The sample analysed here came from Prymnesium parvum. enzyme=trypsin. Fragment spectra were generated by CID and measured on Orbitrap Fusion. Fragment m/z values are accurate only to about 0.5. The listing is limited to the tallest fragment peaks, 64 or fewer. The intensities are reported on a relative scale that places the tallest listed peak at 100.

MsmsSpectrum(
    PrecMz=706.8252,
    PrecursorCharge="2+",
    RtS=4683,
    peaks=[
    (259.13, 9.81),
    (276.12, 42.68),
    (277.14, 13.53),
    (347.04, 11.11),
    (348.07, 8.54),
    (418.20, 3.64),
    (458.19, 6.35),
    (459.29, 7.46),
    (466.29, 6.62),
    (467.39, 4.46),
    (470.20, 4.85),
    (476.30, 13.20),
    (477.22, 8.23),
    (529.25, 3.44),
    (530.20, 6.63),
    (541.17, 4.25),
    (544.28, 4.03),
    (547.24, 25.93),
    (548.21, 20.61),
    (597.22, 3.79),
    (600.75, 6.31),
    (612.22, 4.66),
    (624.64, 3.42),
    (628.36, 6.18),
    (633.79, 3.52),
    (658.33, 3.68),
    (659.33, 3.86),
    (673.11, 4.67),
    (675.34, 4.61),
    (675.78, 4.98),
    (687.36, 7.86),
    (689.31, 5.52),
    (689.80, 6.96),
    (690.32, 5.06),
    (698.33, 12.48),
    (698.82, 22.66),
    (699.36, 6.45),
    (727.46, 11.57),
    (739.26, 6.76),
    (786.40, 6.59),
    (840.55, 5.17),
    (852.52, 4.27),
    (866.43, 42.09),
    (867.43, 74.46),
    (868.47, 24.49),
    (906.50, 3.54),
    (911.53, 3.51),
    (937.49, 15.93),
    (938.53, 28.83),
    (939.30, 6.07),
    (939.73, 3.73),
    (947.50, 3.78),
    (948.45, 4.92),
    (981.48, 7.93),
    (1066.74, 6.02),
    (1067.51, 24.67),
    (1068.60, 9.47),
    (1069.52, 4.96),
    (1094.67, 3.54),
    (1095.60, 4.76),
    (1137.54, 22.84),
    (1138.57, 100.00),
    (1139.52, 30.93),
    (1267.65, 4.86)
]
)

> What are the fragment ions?
* 259.13 = b2-NH3
* 276.12 = b2
* 347.04 = b3
* 458.19 = b4-H2O
* 459.29 = b4-NH3
* 466.29 = y4
* 476.30 = b4
* 529.25 = b5-H2O
* 530.20 = b5-NH3
* 547.24 = b5
* 597.22 = y5
* 687.36 = a7
* 698.82 = prec-NH3²⁺
* 866.43 = y8
* 937.49 = y9
* 947.50 = b9
* 1137.54 = y11

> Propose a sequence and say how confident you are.
FQAEAPATMFGDK
Confidence in the match: secure

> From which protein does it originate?
Attractin/MKLN-like beta-propeller domain-containing protein (AB1Y20_010419, A0AB34IQQ6), residues 114 to 126.

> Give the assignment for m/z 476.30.
mz=476.30; ion=b4; description=the first 4 residues (FQAE), charge 1+